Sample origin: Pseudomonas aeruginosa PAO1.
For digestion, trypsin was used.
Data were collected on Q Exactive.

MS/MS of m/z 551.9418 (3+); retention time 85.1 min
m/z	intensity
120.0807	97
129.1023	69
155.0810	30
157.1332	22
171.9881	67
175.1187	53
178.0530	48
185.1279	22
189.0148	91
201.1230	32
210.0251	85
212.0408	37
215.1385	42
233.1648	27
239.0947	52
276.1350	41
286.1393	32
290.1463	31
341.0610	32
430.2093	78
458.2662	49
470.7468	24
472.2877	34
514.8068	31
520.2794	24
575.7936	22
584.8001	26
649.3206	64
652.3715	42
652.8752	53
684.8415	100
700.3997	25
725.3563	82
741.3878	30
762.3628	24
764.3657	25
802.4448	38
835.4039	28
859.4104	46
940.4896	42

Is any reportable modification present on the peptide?
Modifications to report: none.

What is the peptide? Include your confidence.
GDLAEEVSKGGSTFTR 99%

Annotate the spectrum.
y(13)++ 684.8415, Imm-F 120.0807, y(7) 725.3563, y(12)++ 649.3206, y(1) 175.1187, y(9) 940.4896, b(3) 286.1393, y(14)++ 741.3878, y(11)++ 584.8001, y(10)++ 520.2794, y(9)++ 470.7468, y(11)-H2O++ 575.7936